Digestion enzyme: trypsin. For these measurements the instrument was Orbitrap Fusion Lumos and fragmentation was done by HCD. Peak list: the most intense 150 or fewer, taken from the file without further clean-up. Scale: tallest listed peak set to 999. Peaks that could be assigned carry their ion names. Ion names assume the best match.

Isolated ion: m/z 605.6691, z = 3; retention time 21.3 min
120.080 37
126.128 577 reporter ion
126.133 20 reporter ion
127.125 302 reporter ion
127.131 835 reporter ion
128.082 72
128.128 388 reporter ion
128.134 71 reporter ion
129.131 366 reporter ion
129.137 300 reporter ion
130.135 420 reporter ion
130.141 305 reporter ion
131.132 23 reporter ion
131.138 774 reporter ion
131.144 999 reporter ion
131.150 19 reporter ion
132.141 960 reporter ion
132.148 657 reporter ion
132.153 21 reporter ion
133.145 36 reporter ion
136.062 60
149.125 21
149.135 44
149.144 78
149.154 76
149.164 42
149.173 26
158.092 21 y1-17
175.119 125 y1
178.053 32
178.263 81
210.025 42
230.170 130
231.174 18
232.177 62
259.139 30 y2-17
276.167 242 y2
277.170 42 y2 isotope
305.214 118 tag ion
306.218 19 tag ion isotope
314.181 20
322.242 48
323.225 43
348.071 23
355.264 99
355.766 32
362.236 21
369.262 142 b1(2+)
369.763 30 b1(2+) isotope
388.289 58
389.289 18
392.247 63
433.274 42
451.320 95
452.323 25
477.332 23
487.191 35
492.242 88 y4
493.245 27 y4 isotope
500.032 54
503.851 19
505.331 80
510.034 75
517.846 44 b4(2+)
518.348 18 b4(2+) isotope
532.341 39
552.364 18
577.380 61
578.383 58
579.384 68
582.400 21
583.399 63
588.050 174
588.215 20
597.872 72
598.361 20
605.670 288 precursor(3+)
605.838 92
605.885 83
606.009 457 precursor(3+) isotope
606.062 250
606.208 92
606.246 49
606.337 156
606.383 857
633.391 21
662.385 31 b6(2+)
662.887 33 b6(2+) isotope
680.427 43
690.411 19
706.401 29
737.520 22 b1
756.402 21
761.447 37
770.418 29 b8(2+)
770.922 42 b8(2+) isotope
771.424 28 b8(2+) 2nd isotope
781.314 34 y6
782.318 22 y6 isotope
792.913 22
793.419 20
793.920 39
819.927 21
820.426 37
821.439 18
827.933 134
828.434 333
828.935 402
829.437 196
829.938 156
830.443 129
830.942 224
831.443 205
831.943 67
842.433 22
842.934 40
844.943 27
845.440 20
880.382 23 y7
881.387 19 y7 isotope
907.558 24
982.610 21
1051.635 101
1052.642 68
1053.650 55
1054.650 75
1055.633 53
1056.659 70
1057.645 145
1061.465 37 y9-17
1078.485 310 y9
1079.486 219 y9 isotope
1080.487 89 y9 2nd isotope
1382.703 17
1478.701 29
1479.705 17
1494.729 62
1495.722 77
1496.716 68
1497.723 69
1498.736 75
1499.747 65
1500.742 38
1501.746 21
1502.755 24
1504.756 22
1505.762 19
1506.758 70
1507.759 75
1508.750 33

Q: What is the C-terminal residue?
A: Arginine (R)

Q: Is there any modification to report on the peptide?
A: Yep: a TMTpro tag on the N-terminus, a TMTpro tag on K1 and carbamidomethylation on C5.

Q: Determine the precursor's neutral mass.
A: (m/z − 1.00728) × 3 = 1813.985 Da.

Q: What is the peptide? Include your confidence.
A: (tmtpro)-K(tmtpro)PTVC(cam)ESETR
Est. probability: 0.99
Also possible: none close